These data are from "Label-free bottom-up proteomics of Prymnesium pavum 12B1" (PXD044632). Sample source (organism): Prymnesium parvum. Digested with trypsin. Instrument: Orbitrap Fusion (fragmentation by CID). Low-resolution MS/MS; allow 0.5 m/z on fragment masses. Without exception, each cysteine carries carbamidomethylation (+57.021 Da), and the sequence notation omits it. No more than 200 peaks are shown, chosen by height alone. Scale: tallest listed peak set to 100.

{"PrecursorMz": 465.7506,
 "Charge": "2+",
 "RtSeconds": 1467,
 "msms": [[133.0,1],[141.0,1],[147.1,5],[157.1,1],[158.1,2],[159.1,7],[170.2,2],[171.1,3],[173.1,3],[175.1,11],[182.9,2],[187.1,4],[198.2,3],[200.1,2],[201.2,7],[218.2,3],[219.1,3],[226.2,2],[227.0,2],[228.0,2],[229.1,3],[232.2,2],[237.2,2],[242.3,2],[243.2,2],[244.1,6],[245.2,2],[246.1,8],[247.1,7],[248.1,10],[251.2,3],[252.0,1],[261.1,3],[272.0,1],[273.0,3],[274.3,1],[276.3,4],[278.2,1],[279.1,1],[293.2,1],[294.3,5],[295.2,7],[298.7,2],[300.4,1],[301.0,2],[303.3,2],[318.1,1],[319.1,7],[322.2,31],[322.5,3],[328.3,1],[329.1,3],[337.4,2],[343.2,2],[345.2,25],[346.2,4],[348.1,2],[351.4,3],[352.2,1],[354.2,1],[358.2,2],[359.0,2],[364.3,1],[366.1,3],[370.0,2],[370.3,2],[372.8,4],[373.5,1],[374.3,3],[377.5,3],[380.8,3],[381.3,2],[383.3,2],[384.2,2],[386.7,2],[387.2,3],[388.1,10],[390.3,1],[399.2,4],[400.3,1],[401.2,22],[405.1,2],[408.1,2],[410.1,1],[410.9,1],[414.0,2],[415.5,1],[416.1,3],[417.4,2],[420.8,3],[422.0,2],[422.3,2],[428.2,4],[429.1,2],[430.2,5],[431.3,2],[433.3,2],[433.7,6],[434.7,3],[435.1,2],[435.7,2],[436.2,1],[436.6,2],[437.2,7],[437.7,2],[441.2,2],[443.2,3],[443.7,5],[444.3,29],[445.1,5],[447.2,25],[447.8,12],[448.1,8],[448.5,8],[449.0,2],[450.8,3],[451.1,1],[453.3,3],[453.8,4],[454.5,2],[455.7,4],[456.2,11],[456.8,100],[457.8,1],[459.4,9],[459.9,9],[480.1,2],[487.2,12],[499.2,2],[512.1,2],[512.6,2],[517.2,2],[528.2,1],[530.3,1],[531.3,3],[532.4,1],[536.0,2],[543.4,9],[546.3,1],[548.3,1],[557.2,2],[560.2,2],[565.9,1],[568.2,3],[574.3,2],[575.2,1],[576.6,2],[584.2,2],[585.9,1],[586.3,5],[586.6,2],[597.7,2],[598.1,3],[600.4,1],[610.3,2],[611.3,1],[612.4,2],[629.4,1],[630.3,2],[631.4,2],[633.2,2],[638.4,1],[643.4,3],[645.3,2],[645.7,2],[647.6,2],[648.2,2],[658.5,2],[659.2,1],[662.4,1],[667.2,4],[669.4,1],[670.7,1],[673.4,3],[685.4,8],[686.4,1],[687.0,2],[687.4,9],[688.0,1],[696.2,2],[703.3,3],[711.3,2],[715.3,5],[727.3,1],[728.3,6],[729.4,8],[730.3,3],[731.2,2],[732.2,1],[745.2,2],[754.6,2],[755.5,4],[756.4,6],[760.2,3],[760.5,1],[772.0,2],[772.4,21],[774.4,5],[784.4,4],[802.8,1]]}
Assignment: GTGGDVVVAR
Match probability: 99%
Runners-up: nothing close
Molecular formula: C38H67N13O14 | Calculated monoisotopic mass: 929.4930 Da | Cleavages seen: 7 of 9 | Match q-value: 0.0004 | From protein: Uncharacterized protein (AB1Y20_013926, A0AB34II95) | Residues: 127-136 | Taxon: Prymnesium parvum | Residues the ladder does not order: G1-T2
Fragment assignments:
ion	m/z
p-H2O++	456.8
y4	444.3
y3	345.2
y8	772.4
b6	487.2
y1	175.1
b5	388.1
y5	543.4
y2	246.1
b8	685.4
b2	159.1
b9	756.4
b7	586.3
b4	273.0
b7-H2O	568.2
b8 isotope	686.4